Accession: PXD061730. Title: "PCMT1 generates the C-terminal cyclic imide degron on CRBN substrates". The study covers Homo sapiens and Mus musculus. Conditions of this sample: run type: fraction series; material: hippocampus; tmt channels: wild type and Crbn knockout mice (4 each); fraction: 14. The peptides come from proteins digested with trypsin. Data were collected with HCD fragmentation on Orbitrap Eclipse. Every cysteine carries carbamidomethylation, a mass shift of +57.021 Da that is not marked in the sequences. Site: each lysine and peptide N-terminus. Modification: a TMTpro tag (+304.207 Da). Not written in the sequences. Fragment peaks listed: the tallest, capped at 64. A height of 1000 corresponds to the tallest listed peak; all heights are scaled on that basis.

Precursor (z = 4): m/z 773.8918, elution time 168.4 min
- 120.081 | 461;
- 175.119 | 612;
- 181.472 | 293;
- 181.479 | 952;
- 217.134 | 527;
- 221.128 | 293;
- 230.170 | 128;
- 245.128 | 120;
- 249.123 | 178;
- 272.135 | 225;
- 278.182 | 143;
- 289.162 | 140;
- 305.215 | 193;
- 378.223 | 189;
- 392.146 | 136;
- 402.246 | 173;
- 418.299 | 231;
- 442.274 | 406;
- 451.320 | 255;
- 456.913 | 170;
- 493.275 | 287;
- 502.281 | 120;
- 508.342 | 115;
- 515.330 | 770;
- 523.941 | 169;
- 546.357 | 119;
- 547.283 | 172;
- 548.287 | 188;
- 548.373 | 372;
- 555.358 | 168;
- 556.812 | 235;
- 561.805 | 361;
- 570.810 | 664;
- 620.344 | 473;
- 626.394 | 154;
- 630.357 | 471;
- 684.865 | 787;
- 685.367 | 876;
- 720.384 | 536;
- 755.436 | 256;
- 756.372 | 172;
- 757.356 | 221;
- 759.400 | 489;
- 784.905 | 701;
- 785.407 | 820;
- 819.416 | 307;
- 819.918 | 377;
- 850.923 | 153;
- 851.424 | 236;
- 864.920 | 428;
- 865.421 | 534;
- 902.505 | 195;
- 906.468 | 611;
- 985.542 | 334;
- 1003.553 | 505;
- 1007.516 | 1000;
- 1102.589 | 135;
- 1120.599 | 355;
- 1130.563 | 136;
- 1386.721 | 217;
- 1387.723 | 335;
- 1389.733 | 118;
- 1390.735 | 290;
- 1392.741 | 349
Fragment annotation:
  175.119 y_1 +R
  289.162 y_2 +N
  402.246 y_3 +L
  515.330 y_4 +L
  630.357 y_5 +D
  759.400 y_6 +E
  906.468 y_7 +F
  1007.516 y_8 +T
  1120.599 y_9 +L
  442.274 b_1 +H
  555.358 b_2 +L
  278.182 b_2++
  626.394 b_3 +A
  755.436 b_4 +E
  378.223 b_4++
  902.505 b_5 +F
  1003.553 b_6 +T
  502.281 b_6++
  570.810 b_7++ +H
  620.344 b_8++ +V
  684.865 b_9++ +E
  456.913 b_9+++
  720.384 b_10++ +A
  784.905 b_11++ +E
  864.920 b_12++ +C
  272.135 y_2-NH3
  1102.589 y_9-H2O
  985.542 b_6-H2O
  493.275 b_6-H2O++
  561.805 b_7-H2O++
  217.134 internal PF-CO
  221.128 internal FT-CO
  245.128 internal PF
  249.123 internal FT
  392.146 internal FED
  120.081 imm F
  305.215 intact tag
  685.367 b_9++ 13C
  785.407 b_11++ 13C
  865.421 b_12++ 13C
Best candidate: HLAEFTHVEAECPFLTFEDLLNR
Posterior probability: 99%
Mods: only the fixed ones; Molecular formula: C134[13C]7H211N33[15N]2O41S; Error: -0.6 ppm; Matched intensity: 72%; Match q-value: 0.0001; Protein match: Asparagine--tRNA ligase, cytoplasmic (Nars1, Q8BP47); Position in protein: 342-364; Protein's organism: Mus musculus; Measured neutral mass: 3091.538 Da; Order not fixed by the main ion series: P13-F14